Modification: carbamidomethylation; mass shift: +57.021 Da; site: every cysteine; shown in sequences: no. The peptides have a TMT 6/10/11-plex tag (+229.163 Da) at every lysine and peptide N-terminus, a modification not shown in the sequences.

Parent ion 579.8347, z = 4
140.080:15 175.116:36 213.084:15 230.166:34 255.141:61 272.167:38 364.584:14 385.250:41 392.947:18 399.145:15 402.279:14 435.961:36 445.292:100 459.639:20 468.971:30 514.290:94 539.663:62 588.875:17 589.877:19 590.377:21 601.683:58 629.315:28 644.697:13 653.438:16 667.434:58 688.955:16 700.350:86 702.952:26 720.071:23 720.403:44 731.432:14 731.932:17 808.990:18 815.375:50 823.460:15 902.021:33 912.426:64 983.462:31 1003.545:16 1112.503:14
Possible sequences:
* KFKLEAPDADELPR, firm, 99%
Cleavages seen: 11 of 13
Protein's organism: Mus musculus
Stretches of unproven order: K1-K3
What each peak is: 445.292 (b5³⁺) | 514.290 (y4) | 700.350 (y6) | 912.426 (y8) | 539.663 (b8³⁺) | 255.141 (y2-NH3) | 601.683 (b10³⁺) | 667.434 (b5²⁺) | 815.375 (y7) | 385.250 (y3) | 272.167 (y2) | 175.116 (y1) | 230.166 (tag ion) | 902.021 (b10²⁺) | 983.462 (y9) | 468.971 (b6³⁺) | 629.315 (y5) | 702.952 (b6²⁺) | 808.990 (b8²⁺) | 213.084 (internal PD) | 399.145 (internal PDAD) | 1112.503 (y10) | 364.584 (b3³⁺) | 402.279 (b4³⁺) | 644.697 (b11³⁺)

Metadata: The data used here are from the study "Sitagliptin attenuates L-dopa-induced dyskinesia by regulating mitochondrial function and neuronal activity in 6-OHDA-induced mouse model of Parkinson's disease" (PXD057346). The sample material stems from Mus musculus. The study tests whether sitagliptin, an antidiabetic drug, reduces L-dopa-induced dyskinesia in a mouse model of Parkinson's disease made by unilateral 6-OHDA lesion. Lesioned mice received L-dopa with vehicle or with sitagliptin for 11 days, and striatal proteomes were compared by TMT 11-plex labelling with high-pH fractionation. Recorded for this sample: run type: fraction series; material: striatum; mixed conditions: vehicle + L-dopa and sitagliptin + L-dopa; fraction: fraction 11. Digestion was done with trypsin. The fragmentation method was HCD, and the measurements were made on Orbitrap Exploris 240.